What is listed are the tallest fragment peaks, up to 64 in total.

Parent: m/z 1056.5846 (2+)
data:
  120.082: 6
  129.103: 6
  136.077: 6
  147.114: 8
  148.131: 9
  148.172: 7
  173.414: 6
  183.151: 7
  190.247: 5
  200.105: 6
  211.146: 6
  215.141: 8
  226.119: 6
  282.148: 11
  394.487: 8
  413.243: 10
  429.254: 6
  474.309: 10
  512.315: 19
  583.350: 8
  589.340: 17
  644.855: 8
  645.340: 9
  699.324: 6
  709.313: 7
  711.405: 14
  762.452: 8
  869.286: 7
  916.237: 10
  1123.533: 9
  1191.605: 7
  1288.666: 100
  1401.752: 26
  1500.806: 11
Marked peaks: 474.309 is y4; 589.340 is y5; 1191.605 is y10; 1288.666 is y11; 1401.752 is y12; 1500.806 is y13; 200.105 is b2; 711.405 is b7; 183.151 is int(LP-28); 211.146 is int(LP); 215.141 is int(TL); 226.119 is int(QP); 413.243 is int(PTTL); 512.315 is int(PTTLV); 136.077 is imm. Y
Proposed peptide: AQPTTLVLPPQYVDDVISR
Est. probability: 0.90
Modifications: none; Formula: C95H154N24O30; Error: +13.4 ppm; Matched intensity: 64%; Cleavages seen: 7 of 18; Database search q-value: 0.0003; Source protein: Mediator of RNA polymerase II transcription subunit 27 (MED27, Q6P2C8)

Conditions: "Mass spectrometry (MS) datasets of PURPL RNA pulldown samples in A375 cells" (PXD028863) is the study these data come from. Material from Homo sapiens was analysed. Digestion enzyme: trypsin. How were the spectra acquired? On Orbitrap Fusion, using HCD.